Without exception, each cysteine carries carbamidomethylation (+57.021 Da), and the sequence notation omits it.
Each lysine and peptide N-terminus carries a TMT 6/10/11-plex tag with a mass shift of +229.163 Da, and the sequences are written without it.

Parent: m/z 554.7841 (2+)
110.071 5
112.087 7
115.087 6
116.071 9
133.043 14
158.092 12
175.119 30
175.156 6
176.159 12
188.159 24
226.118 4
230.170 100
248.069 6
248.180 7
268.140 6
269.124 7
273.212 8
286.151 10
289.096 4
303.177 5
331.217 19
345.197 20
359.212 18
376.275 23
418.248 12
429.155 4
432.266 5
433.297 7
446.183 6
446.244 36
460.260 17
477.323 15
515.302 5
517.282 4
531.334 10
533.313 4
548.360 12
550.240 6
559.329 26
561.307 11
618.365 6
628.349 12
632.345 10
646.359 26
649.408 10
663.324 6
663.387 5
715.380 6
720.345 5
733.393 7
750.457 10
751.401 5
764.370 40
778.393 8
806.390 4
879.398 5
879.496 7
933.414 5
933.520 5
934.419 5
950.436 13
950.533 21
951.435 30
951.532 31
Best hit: DTLSCQR
ID confidence: 0.99
Monoisotopic mass: 1107.5545 Da
Precursor mass error: -0.8 ppm
Bonds covered: 6 of 6
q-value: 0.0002
Protein: Exportin-5 (XPO5, Q9HAV4)
Position in protein: 1040-1046
Organism: Homo sapiens
Stretches of unproven order: none
Annotated peaks:
110.071 5 ?
112.087 7 R-NH3 immonium
115.087 6 ?
116.071 9 ?
133.043 14 C(cam) immonium
158.092 12 y(1)-NH3
175.119 30 y(1)
175.156 6 ?
176.159 12 ?
188.159 24 ?
226.118 4 ?
230.170 100 cleaved tag
248.069 6 ?
248.180 7 ?
268.140 6 ?
269.124 7 ?
273.212 8 ?
286.151 10 y(2)-NH3
289.096 4 ?
303.177 5 y(2)
331.217 19 ?
345.197 20 b(1)
359.212 18 ?
376.275 23 ?
418.248 12 a(2)
429.155 4 ?
432.266 5 ?
433.297 7 ?
446.183 6 y(3)-NH3
446.244 36 b(2)
460.260 17 ?
477.323 15 ?
515.302 5 ?
517.282 4 ?
531.334 10 a(3)
533.313 4 ?
548.360 12 ?
550.240 6 y(4)
559.329 26 b(3)
561.307 11 ?
618.365 6 a(4)
628.349 12 b(4)-H2O
632.345 10 ?
646.359 26 b(4)
649.408 10 ?
663.324 6 y(5)
663.387 5 ?
715.380 6 ?
720.345 5 ?
733.393 7 ?
750.457 10 ?
751.401 5 ?
764.370 40 y(6)
778.393 8 a(5)
806.390 4 b(5)
879.398 5 ?
879.496 7 ?
933.414 5 ?
933.520 5 ?
934.419 5 ?
950.436 13 ?
950.533 21 ?
951.435 30 ?
951.532 31 ?

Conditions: Taxonomy: Homo sapiens. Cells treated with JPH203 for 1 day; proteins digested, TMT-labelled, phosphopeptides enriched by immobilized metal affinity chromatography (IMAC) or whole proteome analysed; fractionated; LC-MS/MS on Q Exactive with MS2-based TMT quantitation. Conditions of this sample: strain: KKU-213; material: biliary tract cancer cells; extract: whole proteome. Proteolysis was carried out with trypsin. MS used: Q Exactive.